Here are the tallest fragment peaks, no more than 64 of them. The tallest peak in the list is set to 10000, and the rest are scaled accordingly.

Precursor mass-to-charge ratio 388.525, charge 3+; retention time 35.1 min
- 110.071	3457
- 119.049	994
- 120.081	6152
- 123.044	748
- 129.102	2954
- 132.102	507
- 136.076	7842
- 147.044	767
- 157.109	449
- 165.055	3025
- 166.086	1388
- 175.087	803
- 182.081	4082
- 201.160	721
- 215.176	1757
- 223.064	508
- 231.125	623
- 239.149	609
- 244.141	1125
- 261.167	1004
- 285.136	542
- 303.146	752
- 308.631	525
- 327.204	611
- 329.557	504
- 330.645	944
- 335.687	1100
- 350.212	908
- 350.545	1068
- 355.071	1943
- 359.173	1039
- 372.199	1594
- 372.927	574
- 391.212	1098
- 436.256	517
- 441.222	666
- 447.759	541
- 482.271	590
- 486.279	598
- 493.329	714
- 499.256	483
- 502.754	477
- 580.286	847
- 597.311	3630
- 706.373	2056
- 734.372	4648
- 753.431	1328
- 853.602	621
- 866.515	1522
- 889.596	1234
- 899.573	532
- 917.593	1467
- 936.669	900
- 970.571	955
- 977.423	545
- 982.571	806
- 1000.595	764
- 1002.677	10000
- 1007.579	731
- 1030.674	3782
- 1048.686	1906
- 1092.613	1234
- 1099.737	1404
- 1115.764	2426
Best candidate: RSQPQHFTY - almost certain, 99%
Calculated monoisotopic mass: 1162.5520 Da | Intensity explained: 37% | Bond coverage: 6 of 8 | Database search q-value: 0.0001 | Organism: Homo sapiens | Order taken from the database: R1-S2, P4-Q5
Ion assignments: 136.076 immonium Y, 120.081 immonium F, 734.372 b6, 182.081 y1, 597.311 b5, 110.071 immonium H, 706.373 a6, 372.199 b3, 244.141 b2, 359.173 b6-NH3^2+, 580.286 b5-NH3, 441.222 b7^2+

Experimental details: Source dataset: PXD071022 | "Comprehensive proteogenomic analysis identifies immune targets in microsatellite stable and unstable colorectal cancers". Sample: Homo sapiens. Prep note: protease digestion skipped. Data acquired on Orbitrap Ascend.